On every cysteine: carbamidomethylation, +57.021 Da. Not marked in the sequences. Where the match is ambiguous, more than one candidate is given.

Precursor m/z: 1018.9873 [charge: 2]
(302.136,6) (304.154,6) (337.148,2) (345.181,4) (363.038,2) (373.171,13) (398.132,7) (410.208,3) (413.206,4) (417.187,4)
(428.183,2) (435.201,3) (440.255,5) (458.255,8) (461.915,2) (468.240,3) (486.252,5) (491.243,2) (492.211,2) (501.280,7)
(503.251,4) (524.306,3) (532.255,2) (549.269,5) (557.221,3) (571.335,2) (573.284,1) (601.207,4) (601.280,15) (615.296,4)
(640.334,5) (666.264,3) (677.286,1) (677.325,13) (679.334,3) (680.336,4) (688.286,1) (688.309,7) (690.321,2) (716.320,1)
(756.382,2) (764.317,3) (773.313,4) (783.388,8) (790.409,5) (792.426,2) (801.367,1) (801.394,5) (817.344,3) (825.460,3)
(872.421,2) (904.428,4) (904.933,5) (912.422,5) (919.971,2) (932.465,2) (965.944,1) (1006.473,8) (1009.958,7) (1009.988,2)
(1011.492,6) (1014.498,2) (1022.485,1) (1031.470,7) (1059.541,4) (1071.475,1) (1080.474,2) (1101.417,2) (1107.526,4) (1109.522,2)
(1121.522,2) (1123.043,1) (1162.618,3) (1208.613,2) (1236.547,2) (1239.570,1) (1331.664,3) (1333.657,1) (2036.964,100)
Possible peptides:
- TEAAIDSLETSELELMER	confident
Molecular formula: C84H141N21O35S; Precursor mass error: -0.9 ppm; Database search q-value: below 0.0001; Source protein: Uncharacterized protein (Amuc_0574, B2UPD4); Residues: 107-124; Order taken from the database: T1-A3, S11-E12, E14-L15, M16-R18
Fragment ions: {"302.136": "b3", "373.171": "b4", "417.187": "y3-H2O", "435.201": "y3", "458.255": "a5", "468.240": "b5-H2O", "486.252": "b5", "573.284": "a6", "601.280": "b6", "677.325": "y5", "688.309": "b7", "783.388": "b8-H2O", "790.409": "y6", "801.394": "b8", "912.422": "b9-H2O", "1006.473": "y8", "1009.988": "precursor-H2O^2", "1031.470": "b10", "1107.526": "y9", "2036.964": "precursor"}

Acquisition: The sample derives from Akkermansia muciniphila ATCC BAA-835. Sample conditions: strain: ATCC BAA-835; treatment: monoculture; medium: BHI base medium; material: cell pellet; time: 24 h. The protein sample was treated with trypsin for digestion. The instrument used was timsTOF Pro.